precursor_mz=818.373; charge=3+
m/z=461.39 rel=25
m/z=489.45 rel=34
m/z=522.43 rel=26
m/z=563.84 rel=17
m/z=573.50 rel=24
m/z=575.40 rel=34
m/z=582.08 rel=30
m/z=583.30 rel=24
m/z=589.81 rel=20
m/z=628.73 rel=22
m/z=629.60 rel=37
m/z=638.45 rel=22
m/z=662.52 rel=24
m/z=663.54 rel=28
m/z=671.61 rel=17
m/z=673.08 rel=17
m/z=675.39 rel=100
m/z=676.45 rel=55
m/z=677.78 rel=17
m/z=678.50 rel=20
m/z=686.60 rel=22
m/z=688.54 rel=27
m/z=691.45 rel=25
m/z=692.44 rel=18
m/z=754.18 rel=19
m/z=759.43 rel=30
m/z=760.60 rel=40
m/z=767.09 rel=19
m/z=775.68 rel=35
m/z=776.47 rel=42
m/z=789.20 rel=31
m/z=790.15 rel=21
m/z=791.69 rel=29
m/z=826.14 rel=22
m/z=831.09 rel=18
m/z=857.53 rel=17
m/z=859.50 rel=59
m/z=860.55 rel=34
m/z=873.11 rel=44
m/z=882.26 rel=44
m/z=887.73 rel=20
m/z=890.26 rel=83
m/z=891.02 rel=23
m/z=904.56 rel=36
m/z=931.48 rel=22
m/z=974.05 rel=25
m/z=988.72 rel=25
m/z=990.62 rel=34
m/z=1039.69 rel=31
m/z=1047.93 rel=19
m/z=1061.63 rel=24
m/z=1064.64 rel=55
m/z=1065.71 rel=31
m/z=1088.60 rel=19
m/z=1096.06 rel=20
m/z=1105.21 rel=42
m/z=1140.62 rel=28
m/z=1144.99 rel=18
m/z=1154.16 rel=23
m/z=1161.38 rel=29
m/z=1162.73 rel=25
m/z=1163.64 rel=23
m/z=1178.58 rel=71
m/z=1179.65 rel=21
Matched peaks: [(1178.58, "y10"), (1064.64, "y9"), (882.26, "y15++"), (776.47, "y7"), (904.56, "y8"), (775.68, "b13++"), (575.40, "y5"), (1065.71, "y9 iso1"), (582.08, "b10++"), (691.45, "b6"), (662.52, "y6"), (1061.63, "b9"), (638.45, "b11++"), (1179.65, "y10 iso1"), (589.81, "y10++"), (1047.93, "b18++")]
Best hit: RGMGAW[+31.9898]PSWTLNC[+57.0215]QNSDTLAR - 0.55; alternatively RGM[+31.9898]GAWPSWTLNC[+57.0215]QNSDTLAR - 0.30
The fragments leave the site open.
From protein: Lysozyme like 4 (LYZL4, A0A8D1GZ77) | Position in protein: 118-138

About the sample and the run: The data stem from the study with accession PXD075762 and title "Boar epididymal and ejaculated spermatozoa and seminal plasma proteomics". The sample was prepared from Sus scrofa domesticus. The sample: strain: Pietrain; material: epididymal spermatozoa; health: mature fertile; fraction: gel band 18; extract: SDS extraction, SDS-PAGE in-gel tryptic digest. The protein sample was treated with trypsin for digestion. Fragment spectra were generated by CID and measured on LTQ Orbitrap Velos. The fragment scans are low resolution (about ±0.5 m/z).